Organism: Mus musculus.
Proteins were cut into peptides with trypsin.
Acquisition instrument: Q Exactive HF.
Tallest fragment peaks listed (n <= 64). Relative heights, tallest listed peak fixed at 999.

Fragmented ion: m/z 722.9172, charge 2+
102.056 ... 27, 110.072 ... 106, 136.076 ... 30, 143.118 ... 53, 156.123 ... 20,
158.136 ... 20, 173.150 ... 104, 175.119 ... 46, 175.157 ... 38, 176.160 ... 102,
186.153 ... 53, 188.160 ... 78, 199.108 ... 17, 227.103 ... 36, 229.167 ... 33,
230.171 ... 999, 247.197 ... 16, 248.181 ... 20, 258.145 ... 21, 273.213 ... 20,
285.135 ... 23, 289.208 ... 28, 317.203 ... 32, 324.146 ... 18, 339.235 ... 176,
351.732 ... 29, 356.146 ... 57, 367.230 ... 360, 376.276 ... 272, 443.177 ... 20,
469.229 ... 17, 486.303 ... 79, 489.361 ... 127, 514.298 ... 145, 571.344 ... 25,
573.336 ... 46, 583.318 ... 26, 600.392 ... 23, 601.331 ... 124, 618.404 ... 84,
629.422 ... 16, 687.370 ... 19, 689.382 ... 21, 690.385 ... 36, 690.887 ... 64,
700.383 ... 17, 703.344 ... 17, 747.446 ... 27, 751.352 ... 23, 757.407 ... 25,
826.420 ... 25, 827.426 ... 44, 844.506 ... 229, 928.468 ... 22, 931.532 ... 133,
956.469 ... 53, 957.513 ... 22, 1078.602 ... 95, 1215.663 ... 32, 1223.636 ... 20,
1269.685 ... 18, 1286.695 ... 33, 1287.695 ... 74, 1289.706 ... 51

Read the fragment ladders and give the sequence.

Neutral precursor mass: 1443.820 Da, from m/z 722.9172 at charge 2+.

y ions read from the C-terminal end; the starting point is water plus a proton (19.018):
y1 376.276: +357.258 = K(+229.16)
y2 489.361: +113.085 = L/I
y3 618.404: +129.043 = E
y4 747.446: +129.042 = E
y5 844.506: +97.060 = P
y6 931.532: +87.026 = S
y7 1078.602: +147.070 = F
MH+ minus the last y ion: 366.23 = H with the terminal +229.16

From a start of one proton (1.007), the b ions read from the N-terminal end:
b1 367.230: +366.223 = H with the terminal +229.16
b2 514.298: +147.068 = F
b3 601.331: +87.033 = S
b5 827.426: +226.095 = possibly E + P
b6 956.469: +129.043 = E
Difference between MH+ less water and the last b ion: 470.35 = possibly K(+229.16) + L/I

We match the spectrum to [TMT6plex]-HFSPEELK[TMT6plex], calculated mass 1443.813 Da. Telling L from I takes more than these masses.

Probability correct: 0.99
Fragment matches: cleaved tag = 230.171; b1 = 367.230; y1 = 376.276; y5 = 844.506; a1 = 339.235; b2 = 514.298; y6 = 931.532; y2 = 489.361; b3 = 601.331; imm(H) = 110.072; y7 = 1078.602; y3 = 618.404; a2 = 486.303; internal-PEE = 356.146; b6 = 956.469; a3 = 573.336; b5 = 827.426; internal-PE = 227.103; imm(E) = 102.056; y4 = 747.446; b3-H2O = 583.318; y3-H2O = 600.392; a6 = 928.468; internal-SPEE = 443.177; internal-PE-CO = 199.108; internal-PEEL = 469.229